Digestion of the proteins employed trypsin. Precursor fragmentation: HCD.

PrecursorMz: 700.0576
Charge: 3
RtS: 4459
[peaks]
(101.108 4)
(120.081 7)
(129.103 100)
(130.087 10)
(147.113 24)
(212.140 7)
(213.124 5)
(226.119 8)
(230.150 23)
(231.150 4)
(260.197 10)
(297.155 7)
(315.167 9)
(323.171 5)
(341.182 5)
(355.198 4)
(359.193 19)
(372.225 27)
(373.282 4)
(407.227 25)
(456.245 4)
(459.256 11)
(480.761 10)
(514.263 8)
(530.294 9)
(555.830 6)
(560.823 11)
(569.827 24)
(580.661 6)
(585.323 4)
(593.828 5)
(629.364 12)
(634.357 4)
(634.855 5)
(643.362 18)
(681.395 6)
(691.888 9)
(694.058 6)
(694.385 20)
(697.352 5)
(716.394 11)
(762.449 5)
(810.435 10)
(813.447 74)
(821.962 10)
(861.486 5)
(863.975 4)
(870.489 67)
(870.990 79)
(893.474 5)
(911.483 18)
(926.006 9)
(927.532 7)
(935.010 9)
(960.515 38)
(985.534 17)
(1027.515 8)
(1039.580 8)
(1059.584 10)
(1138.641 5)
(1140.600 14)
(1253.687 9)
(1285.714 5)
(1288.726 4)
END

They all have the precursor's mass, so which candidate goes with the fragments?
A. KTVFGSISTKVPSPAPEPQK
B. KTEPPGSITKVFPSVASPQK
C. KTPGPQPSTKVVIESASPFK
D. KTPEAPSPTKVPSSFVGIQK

B, peptide KTEPPGSITKVFPSVASPQK.

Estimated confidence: 99%
Ions assigned: a1 at 101.108, Imm-F at 120.081, y1-H2O at 129.103, y1-NH3 at 130.087, y1 at 147.113, b2-H2O at 212.140, b2-NH3 at 213.124, internal-PQ at 226.119, b2 at 230.150, b3-H2O at 341.182, y3-NH3 at 355.198, b3 at 359.193, y3 at 372.225, y8^2 at 407.227, b4 at 456.245, y4 at 459.256, y9^2 at 480.761, y5 at 530.294, b11-H2O^2 at 560.823, b11^2 at 569.827, y17^3 at 580.661, y6 at 629.364, b12-H2O^2 at 634.357, b12-H2O^2 isotope at 634.855, b12^2 at 643.362, b13^2 at 691.888, parent-H2O^3 at 694.058, parent-NH3^3 at 694.385, b7 at 697.352, y7 at 716.394, b8 at 810.435, y8 at 813.447, y16^2 at 821.962, y17-H2O^2 at 861.486, b17^2 at 863.975, y17^2 at 870.489, y17^2 isotope at 870.990, b9-H2O at 893.474, b9 at 911.483, y18-H2O^2 at 926.006, y18^2 at 935.010, y9 at 960.515, y19^2 at 985.534, b10 at 1039.580, y10 at 1059.584, b11 at 1138.641, b12 at 1285.714, y12 at 1288.726